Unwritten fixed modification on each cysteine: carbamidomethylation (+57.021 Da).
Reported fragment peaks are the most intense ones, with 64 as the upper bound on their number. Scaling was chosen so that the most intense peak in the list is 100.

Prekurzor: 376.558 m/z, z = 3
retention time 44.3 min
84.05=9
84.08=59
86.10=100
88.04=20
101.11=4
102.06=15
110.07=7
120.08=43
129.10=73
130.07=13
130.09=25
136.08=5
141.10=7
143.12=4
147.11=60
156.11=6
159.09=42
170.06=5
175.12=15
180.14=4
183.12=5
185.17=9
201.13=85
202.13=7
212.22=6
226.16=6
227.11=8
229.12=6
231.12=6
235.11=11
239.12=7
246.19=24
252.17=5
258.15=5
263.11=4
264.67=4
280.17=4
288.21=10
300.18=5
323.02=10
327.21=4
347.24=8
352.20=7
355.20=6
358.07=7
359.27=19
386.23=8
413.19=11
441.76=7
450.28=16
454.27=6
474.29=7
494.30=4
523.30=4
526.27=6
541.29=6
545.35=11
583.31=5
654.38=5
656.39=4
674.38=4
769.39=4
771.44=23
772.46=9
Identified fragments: 147.11 (y(1)+), 246.19 (y(2)+), 359.27 (y(3)+), 180.14 (y(3)++), 545.35 (y(4)+), 674.38 (y(5)+), 771.44 (y(6)+), 386.23 (y(6)++), 450.28 (y(7)++), 229.12 (b(2)+), 454.27 (b(4)+), 583.31 (b(5)+), 769.39 (b(6)+), 129.10 (y(1)-H2O+), 130.09 (y(1)-NH3+), 264.67 (y(4)-NH3++), 656.39 (y(5)-H2O+), 441.76 (y(7)-NH3++), 88.04 (a(1)+), 201.13 (a(2)+), 226.16 (KP internal), 300.18 (WL internal), 355.20 (KPE internal), 413.19 (PEW internal), 526.27 (PEWL internal), 84.05 (Imm-E-H2O), 84.08 (Imm-K-NH3), 86.10 (Imm-L/I), 101.11 (Imm-K), 102.06 (Imm-E), 159.09 (Imm-W), 202.13 (a(2)+ isotope)
Rank 1: DIKPEWLVK
Chance of being right: 99%
Next best: none found
Modified residues: none
Chemical formula: C54H86N12O14
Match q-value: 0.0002
Source protein: ATP-dependent RNA helicase DHX15 (DHX15, O43143)
Measured neutral mass: 1126.652 Da

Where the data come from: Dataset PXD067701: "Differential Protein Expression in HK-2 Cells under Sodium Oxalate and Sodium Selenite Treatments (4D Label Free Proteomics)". The sample analysed here came from Homo sapiens. Recorded for this sample: strain: HK-2; material: cells. The digestion used trypsin. How were the spectra acquired? On Q Exactive, using HCD.